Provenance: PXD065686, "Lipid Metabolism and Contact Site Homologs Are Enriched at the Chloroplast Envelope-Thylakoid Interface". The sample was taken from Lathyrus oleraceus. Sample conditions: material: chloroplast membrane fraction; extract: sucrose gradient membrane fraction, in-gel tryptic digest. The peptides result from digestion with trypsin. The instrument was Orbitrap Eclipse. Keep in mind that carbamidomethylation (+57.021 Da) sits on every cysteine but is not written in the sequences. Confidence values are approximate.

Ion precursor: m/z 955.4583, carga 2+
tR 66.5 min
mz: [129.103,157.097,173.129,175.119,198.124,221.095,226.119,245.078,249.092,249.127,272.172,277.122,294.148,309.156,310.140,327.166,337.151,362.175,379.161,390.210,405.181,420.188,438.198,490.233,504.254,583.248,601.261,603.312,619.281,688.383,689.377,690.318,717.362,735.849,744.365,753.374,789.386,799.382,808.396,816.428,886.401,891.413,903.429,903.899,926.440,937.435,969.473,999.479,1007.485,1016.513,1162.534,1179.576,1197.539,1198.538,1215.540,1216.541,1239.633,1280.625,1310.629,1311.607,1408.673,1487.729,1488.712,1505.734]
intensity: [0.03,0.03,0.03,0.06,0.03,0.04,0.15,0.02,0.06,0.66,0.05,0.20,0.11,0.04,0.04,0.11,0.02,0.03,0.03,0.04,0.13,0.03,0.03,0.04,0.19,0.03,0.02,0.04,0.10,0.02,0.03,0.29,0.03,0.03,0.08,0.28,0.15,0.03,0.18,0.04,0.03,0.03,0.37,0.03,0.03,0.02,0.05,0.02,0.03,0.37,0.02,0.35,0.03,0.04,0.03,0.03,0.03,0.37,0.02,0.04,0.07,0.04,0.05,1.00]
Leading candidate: M(diox)IQPQTYLNVADNSGAR
Posterior probability: 80%
Neutral mass: 1908.902 Da
Fragment ions:
- y14, 1505.73
- a2, 249.13
- y9, 903.43
- y10, 1016.51
- y12, 1280.63
- y11, 1179.58
- y7, 690.32
- y14++, 753.37
- b2, 277.12
- y5, 504.25
- y15-H2O++, 808.40
- internal QP, 226.12
- y8, 789.39
- b3, 405.18
- internal PQT, 327.17
- y6, 619.28
- y14-H2O++, 744.37
- y13, 1408.67
- y1, 175.12
- y14-NH3, 1488.71
- y14-H2O, 1487.73
- y4, 390.21
- internal PQT-H2O, 309.16
- internal PQTYL, 603.31
- internal PQTY, 490.23
- internal PQTYLN, 717.36
- internal QP-CO, 198.12
- b8, 1007.49
- y9-NH3, 886.40
- y10-NH3, 999.48